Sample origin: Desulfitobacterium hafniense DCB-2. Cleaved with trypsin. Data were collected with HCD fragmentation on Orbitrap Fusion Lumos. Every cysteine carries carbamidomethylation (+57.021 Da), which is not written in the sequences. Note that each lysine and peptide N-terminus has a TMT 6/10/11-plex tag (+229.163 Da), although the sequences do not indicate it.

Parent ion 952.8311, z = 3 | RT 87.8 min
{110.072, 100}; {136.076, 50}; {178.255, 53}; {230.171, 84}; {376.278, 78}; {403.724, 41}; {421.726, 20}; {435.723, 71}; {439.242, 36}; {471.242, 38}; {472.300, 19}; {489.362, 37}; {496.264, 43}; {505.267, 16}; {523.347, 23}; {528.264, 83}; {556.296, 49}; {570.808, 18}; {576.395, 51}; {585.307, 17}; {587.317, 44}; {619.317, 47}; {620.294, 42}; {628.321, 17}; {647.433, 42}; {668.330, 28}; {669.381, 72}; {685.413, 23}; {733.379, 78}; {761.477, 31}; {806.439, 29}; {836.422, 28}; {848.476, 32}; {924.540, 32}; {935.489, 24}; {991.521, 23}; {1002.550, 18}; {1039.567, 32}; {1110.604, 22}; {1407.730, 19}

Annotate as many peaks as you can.
  376.278 y1
  489.362 y2
  576.395 y3
  647.433 y4
  761.477 y5
  924.540 y6
  1039.567 y7
  1110.604 y8
  620.294 b3
  733.379 b4
  435.723 b5^2+
  471.242 b6^2+
  528.264 b7^2+
  628.321 b9^2+
  836.422 y13-NH3^2+
  556.296 b3-CH4SO
  669.381 b4-CH4SO
  806.439 b5-CH4SO
  991.521 b7-CH4SO
  619.317 b9-H2O^2+
  110.072 imm. H
  136.076 imm. Y
  230.171 intact tag

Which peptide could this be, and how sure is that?
M[Oxidation]NELHANISYLNTADYNASIK
Assignment confidence: 0.99

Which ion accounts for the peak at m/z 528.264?
m/z 528.264 is due to b7^2+, that is, the first 7 residues (MNELHAN), charge 2+.

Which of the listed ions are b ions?
b3, b4, b5, b6, b7 and b9.

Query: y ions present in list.
y1, y2, y3, y4, y5, y6, y7 and y8.